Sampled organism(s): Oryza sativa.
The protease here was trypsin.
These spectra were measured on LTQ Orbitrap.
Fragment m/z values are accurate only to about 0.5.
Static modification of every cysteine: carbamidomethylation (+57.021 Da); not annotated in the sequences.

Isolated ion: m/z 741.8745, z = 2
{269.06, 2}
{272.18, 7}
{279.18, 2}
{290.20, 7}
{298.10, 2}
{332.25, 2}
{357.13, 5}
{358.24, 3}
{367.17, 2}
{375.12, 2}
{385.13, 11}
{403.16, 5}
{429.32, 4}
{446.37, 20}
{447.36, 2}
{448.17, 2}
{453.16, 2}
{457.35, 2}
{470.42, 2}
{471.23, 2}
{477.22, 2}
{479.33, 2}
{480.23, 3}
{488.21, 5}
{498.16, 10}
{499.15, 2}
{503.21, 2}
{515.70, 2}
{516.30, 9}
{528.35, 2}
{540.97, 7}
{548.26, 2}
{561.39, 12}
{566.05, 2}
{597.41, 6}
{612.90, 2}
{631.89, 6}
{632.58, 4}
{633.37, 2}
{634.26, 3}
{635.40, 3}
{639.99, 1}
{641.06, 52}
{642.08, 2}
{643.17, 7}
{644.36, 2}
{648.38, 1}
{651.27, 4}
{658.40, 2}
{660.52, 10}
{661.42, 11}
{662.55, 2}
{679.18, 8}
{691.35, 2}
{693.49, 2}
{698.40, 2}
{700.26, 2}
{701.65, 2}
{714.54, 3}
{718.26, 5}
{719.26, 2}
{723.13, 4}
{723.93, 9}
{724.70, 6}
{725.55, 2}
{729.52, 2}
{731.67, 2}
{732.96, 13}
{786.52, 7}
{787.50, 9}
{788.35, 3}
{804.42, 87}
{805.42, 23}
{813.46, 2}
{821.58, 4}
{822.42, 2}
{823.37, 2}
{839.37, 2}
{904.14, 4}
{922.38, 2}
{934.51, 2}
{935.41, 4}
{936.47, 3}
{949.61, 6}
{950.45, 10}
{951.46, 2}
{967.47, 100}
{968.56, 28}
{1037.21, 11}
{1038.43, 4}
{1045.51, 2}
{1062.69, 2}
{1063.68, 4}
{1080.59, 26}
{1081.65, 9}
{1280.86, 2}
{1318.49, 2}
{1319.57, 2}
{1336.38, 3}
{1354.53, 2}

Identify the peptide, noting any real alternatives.
SDSLLYGSVDNGKK, confident

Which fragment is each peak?
272.18 b3-H2O, 290.20 b3, 385.13 b4-H2O, 403.16 b4, 429.32 y4-NH3, 446.37 y4, 447.36 y4 M+1, 488.21 a5, 498.16 b5-H2O, 499.15 b5-H2O M+1, 516.30 b5, 540.97 y10^2, 561.39 y5, 597.41 y11^2, 641.06 y12^2, 651.27 a6, 660.52 y6, 661.42 b6-H2O, 662.55 b6-H2O M+1, 679.18 b6, 698.40 y13^2, 718.26 b7-H2O, 719.26 b7-H2O M+1, 732.96 precursor-H2O^2, 786.52 y8-H2O, 787.50 y8-NH3, 788.35 y8-NH3 M+1, 804.42 y8, 823.37 b8, 922.38 b9, 949.61 y9-H2O, 950.45 y9-NH3, 951.46 y9-NH3 M+1, 967.47 y9, 968.56 y9 M+1, 1037.21 b10, 1063.68 y10-NH3, 1080.59 y10, 1081.65 y10 M+1

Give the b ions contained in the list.
b3, b4, b5, b6, b8, b9 and b10.

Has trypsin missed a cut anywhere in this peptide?
1 left uncut: after K13.

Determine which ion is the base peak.
The signal at m/z 967.47 is annotated y9: the last 9 residues (YGSVDNGKK), charge 1+.